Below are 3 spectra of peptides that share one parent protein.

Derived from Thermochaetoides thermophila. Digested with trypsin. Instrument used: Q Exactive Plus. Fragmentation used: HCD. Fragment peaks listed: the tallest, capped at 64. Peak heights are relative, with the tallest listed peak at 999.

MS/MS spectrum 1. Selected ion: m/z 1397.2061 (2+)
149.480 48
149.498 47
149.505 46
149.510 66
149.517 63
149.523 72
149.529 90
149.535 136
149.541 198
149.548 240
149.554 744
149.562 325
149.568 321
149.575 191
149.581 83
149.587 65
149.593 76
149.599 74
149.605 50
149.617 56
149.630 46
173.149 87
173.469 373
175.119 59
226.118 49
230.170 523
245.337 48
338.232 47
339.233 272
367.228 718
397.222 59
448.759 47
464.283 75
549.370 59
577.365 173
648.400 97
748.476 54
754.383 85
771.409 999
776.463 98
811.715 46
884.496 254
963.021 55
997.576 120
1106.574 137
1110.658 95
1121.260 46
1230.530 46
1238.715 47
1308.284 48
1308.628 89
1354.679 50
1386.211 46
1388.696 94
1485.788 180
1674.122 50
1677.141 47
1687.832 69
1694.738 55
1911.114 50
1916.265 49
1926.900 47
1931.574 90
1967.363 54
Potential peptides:
1. [+229.1629]-HPIAQTNDSDSC[+57.0215]QIIIPQSQVGR [99%]
Fragment annotation: 175.119 -> y1+, 771.409 -> y7+, 884.496 -> y8+, 997.576 -> y9+, 1110.658 -> y10+, 1238.715 -> y11+, 1485.788 -> y13+, 1687.832 -> y15+, 367.228 -> b1+, 464.283 -> b2+, 577.365 -> b3+, 648.400 -> b4+, 776.463 -> b5+, 1106.574 -> b8+, 1308.628 -> b10+, 754.383 -> y7-NH3+, 339.233 -> a1+, 549.370 -> a3+, 1388.696 -> p-NH3++, 226.118 -> int(PQ), 230.170 -> cleaved tag

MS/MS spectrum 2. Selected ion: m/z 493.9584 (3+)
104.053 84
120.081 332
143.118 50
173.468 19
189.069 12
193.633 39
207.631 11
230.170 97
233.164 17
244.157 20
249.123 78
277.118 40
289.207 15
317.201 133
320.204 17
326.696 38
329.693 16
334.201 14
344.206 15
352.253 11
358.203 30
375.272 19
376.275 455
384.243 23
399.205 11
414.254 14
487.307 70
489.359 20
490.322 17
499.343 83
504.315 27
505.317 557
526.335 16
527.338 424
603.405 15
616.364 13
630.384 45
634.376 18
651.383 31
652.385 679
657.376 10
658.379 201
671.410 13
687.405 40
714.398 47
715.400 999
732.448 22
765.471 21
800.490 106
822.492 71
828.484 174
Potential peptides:
1. [+229.1629]-SPLMGIFEK[+229.1629] [99%]
Fragment annotation: 376.275 -> y1+, 505.317 -> y2+, 652.385 -> y3+, 326.696 -> y3++, 765.471 -> y4+, 822.492 -> y5+, 317.201 -> b1+, 414.254 -> b2+, 527.338 -> b3+, 658.379 -> b4+, 715.400 -> b5+, 828.484 -> b6+, 487.307 -> y2-H2O+, 244.157 -> y2-H2O++, 634.376 -> y3-H2O+, 289.207 -> a1+, 499.343 -> a3+, 630.384 -> a4+, 687.405 -> a5+, 800.490 -> a6+, 189.069 -> int(MG), 249.123 -> int(FE-CO), 277.118 -> int(FE), 399.205 -> int(PLMG), 104.053 -> immonium M, 120.081 -> immonium F, 230.170 -> cleaved tag

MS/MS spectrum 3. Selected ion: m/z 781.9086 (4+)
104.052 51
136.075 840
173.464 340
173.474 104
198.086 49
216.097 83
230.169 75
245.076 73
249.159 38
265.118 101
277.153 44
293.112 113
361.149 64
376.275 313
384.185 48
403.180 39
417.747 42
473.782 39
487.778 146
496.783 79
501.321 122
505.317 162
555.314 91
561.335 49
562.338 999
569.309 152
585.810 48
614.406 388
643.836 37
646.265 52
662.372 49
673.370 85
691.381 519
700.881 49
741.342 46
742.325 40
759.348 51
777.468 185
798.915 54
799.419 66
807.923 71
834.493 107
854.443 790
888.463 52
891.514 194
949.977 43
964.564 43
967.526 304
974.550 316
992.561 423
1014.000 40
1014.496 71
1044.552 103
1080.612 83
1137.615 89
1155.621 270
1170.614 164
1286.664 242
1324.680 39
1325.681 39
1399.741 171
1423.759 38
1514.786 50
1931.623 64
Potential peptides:
1. [+229.1629]-LSAIYGGTYMLNTSVDEIIYEGEK[+229.1629] [99%]
Fragment annotation: 376.275 -> y1+, 505.317 -> y2+, 562.338 -> y3+, 691.381 -> y4+, 854.443 -> y5+, 967.526 -> y6+, 1080.612 -> y7+, 1324.680 -> y9+, 1423.759 -> y10+, 501.321 -> b3+, 614.406 -> b4+, 777.468 -> b5+, 834.493 -> b6+, 891.514 -> b7+, 992.561 -> b8+, 1155.621 -> b9+, 1286.664 -> b10+, 1399.741 -> b11+, 673.370 -> y4-H2O+, 974.550 -> b8-H2O+, 1137.615 -> b9-H2O+, 964.564 -> a8+, 198.086 -> int(NT-H2O), 216.097 -> int(NT), 245.076 -> int(DE), 249.159 -> int(IY-CO), 265.118 -> int(TY), 277.153 -> int(IY), 293.112 -> int(YE), 403.180 -> int(TSVD), 104.052 -> immonium M, 136.075 -> immonium Y, 230.169 -> cleaved tag, 1325.681 -> y9+ isotope

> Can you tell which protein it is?
Rab GDP dissociation inhibitor (CTHT_0029670, G0S8F2, Chaetomium thermophilum).

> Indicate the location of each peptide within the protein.
SPLMGIFEK (139-147), LSAIYGGTYMLNTSVDEIIYEGEK (253-276), HPIAQTNDSDSCQIIIPQSQVGR (326-348).

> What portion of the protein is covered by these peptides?
That is 56 of 465 residues, so 12%.